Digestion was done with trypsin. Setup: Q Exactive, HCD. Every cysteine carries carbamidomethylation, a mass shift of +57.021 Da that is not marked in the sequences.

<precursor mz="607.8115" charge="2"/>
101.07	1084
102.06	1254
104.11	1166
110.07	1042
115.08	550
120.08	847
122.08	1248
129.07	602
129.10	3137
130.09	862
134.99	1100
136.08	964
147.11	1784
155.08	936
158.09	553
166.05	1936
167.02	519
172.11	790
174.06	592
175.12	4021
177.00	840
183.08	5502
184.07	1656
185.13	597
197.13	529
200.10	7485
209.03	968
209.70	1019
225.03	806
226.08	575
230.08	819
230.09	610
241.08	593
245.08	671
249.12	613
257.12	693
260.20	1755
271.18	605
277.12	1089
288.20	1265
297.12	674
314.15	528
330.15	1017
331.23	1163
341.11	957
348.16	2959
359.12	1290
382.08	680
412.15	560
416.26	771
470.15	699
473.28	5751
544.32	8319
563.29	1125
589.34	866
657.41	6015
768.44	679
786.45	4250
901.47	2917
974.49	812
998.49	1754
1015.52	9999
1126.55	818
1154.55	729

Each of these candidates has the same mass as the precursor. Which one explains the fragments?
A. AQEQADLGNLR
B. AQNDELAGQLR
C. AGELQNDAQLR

B; AQNDELAGQLR.

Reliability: 0.99
Identified fragments: [(101.07, "immonium Q"), (102.06, "immonium E"), (129.07, "int. AG"), (158.09, "y1-NH3"), (172.11, "a2"), (175.12, "y1"), (183.08, "b2-NH3"), (185.13, "int. LA"), (200.10, "b2"), (230.08, "int. ND"), (245.08, "int. DE"), (257.12, "int. AGQ"), (271.18, "y2-NH3"), (288.20, "y2"), (297.12, "b3-NH3"), (314.15, "b3"), (341.11, "int. NDE-H2O"), (359.12, "int. NDE"), (412.15, "b4-NH3"), (416.26, "y3"), (473.28, "y4"), (544.32, "y5"), (563.29, "y10-H2O²⁺"), (657.41, "y6"), (768.44, "y7-H2O"), (786.45, "y7"), (901.47, "y8"), (998.49, "y9-NH3"), (1015.52, "y9"), (1126.55, "y10-NH3")]